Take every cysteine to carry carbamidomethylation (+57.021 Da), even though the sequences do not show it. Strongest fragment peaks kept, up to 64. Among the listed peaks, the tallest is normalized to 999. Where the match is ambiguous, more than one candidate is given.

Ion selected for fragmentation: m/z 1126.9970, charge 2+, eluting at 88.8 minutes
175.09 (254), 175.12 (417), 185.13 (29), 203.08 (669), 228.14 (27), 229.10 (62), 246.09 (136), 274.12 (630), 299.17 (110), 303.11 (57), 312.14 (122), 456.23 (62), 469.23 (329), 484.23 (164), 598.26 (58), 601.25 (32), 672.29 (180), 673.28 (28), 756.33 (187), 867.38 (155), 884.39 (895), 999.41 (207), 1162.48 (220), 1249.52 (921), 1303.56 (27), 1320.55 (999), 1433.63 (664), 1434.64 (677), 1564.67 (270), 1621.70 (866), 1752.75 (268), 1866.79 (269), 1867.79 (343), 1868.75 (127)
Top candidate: AMALNMGMLASYDQSAEYMR
Estimated confidence: 99%
Modified residues: none
Calculated monoisotopic mass: 2251.9734 Da
Mass error: +2.7 ppm
Intensity explained: 96%
Bonds covered: 16 of 19
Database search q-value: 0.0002
Precursor neutral mass: 2251.979 Da
Order taken from the database: A1-M2, S15-A16, Y18-M19
Peak labels: 175.09 a2, 175.12 y1, 185.13 int AL, 203.08 b2, 228.14 int LN, 246.09 int NM, 274.12 b3, 299.17 int ALN, 303.11 int NMG, 469.23 y3, 484.23 b5-NH3, 598.26 y4, 672.29 b7-NH3, 756.33 y6, 867.38 y7-NH3, 884.39 y7, 999.41 y8, 1162.48 y9, 1249.52 y10, 1320.55 y11, 1433.63 y12, 1434.64 y12 M+1, 1564.67 y13, 1621.70 y14, 1752.75 y15, 1866.79 y16, 1867.79 y16 M+1

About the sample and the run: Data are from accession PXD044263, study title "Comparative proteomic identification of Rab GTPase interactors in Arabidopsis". The analysed material came from Arabidopsis thaliana. Sample conditions: strain: Col-0; material: roots; treatment: naphthyl acetic acid; dose: 5 µM; time: 3 days after treatment (17 days growth); medium: 0.3x Murashige and Skoog, 1% sucrose, liquid; extract: anti-GFP co-immunoprecipitation of crosslinked microsomes. Digestion was done with trypsin. MS used: Q Exactive.